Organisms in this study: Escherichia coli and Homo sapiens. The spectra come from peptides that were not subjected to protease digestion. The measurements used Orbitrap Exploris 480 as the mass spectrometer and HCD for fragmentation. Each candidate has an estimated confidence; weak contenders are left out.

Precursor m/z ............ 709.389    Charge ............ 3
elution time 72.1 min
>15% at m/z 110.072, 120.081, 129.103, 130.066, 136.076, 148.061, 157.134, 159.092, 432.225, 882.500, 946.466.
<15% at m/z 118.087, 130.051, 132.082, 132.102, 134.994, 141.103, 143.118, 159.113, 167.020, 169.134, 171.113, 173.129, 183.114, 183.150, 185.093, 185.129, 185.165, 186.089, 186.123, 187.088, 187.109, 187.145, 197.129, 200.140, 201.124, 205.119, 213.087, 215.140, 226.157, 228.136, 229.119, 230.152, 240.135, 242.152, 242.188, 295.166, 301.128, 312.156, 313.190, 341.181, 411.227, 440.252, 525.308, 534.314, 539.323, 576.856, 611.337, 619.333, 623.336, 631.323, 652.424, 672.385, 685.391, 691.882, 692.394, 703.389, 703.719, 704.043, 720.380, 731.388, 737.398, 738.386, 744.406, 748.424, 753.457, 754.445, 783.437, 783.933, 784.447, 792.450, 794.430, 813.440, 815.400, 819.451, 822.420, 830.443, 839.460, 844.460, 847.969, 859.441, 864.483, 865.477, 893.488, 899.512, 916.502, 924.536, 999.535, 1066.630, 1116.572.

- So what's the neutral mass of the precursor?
  Result 2125.145 Da; calc: (m/z − 1.00728) × 3.

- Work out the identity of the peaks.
  132.102 → y_1
295.166 → y_2
432.225 → y_3
631.323 → y_5
744.406 → y_6
859.441 → y_7
946.466 → y_8
1116.572 → y_10
794.430 → y_14 2+
893.488 → y_16 2+
999.535 → y_18 2+
226.157 → b_2
341.181 → b_3
440.252 → b_4
539.323 → b_5
753.457 → b_7
882.500 → b_8
534.314 → b_10 2+
691.882 → b_13 2+
748.424 → b_14 2+
783.933 → b_15 2+
847.969 → b_16 2+
916.502 → b_17 2+
864.483 → b_8-H2O
865.477 → b_8-NH3
525.308 → b_10-H2O 2+
839.460 → b_16-NH3 2+
313.190 → a_3
703.389 → prec-H2O 3+
703.719 → prec-NH3 3+
312.156 → internal PDV
411.227 → internal PDVV
110.072 → H immonium
136.076 → Y immonium

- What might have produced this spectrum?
  KPDVVITEKGISDLAQHYL
Assignment confidence: very high
Runners-up: none
Looks chimeric with: AIGALKLNIGDLQVTKETIE [z=3] - y_1 148.061, b_2 185.129, b_3 242.152, y_5 619.333, y_6 720.380, y_7 819.451, b_11 1066.630